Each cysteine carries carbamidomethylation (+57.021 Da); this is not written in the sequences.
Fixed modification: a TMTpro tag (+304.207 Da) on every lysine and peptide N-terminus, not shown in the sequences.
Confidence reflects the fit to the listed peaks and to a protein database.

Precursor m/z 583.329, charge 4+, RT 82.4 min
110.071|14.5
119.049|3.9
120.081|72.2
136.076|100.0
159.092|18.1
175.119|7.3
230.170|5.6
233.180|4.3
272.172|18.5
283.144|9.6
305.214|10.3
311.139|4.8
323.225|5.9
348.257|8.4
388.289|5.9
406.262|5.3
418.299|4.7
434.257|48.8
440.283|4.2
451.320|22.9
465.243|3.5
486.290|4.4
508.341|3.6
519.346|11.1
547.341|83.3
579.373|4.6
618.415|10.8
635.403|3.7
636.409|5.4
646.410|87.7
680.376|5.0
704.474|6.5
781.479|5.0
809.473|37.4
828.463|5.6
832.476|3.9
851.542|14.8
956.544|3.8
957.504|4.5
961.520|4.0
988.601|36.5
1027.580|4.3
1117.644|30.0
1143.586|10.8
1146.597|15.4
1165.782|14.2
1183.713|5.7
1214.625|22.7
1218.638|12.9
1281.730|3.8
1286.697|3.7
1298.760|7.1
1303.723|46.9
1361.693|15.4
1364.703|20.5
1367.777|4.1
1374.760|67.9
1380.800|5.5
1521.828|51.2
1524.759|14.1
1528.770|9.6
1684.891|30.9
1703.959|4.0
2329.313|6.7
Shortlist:
1) ELVYFAWEHFKPR, 99%
Theoretical neutral mass: 2329.2869 Da
Bond coverage: 12 of 12
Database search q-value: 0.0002
Protein: Opioid growth factor receptor (Ogfr, Q9QXY4)
Organism: Rattus norvegicus
Neutral mass: 2329.287 Da
Order taken from the database: none
Assigned peaks:
110.071|14.5 <immonium H>
119.049|3.9 <unassigned>
120.081|72.2 <immonium F>
136.076|100.0 <immonium Y>
159.092|18.1 <immonium W>
175.119|7.3 <y1>
230.170|5.6 <unassigned>
233.180|4.3 <unassigned>
272.172|18.5 <y2>
283.144|9.6 <YF-CO internal>
305.214|10.3 <whole tag>
311.139|4.8 <YF internal>
323.225|5.9 <unassigned>
348.257|8.4 <unassigned>
388.289|5.9 <unassigned>
406.262|5.3 <a1>
418.299|4.7 <unassigned>
434.257|48.8 <b1>
440.283|4.2 <unassigned>
451.320|22.9 <unassigned>
465.243|3.5 <unassigned>
486.290|4.4 <y5-NH3++>
508.341|3.6 <unassigned>
519.346|11.1 <a2>
547.341|83.3 <b2>
579.373|4.6 <unassigned>
618.415|10.8 <a3>
635.403|3.7 <unassigned>
636.409|5.4 <unassigned>
646.410|87.7 <b3>
680.376|5.0 <unassigned>
704.474|6.5 <y3>
781.479|5.0 <a4>
809.473|37.4 <b4>
828.463|5.6 <unassigned>
832.476|3.9 <unassigned>
851.542|14.8 <y4>
956.544|3.8 <b5>
957.504|4.5 <unassigned>
961.520|4.0 <unassigned>
988.601|36.5 <y5>
1027.580|4.3 <b6>
1117.644|30.0 <y6>
1143.586|10.8 <unassigned>
1146.597|15.4 <unassigned>
1165.782|14.2 <unassigned>
1183.713|5.7 <unassigned>
1214.625|22.7 <unassigned>
1218.638|12.9 <unassigned>
1281.730|3.8 <unassigned>
1286.697|3.7 <y7-NH3>
1298.760|7.1 <unassigned>
1303.723|46.9 <y7>
1361.693|15.4 <unassigned>
1364.703|20.5 <unassigned>
1367.777|4.1 <unassigned>
1374.760|67.9 <y8>
1380.800|5.5 <unassigned>
1521.828|51.2 <y9>
1524.759|14.1 <unassigned>
1528.770|9.6 <unassigned>
1684.891|30.9 <y10>
1703.959|4.0 <unassigned>
2329.313|6.7 <unassigned>

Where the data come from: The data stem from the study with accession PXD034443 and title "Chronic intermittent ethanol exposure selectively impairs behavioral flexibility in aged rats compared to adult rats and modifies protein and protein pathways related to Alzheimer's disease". The sample was obtained from Rattus norvegicus. The protease used was trypsin. Note that the instrument was Q Exactive HF.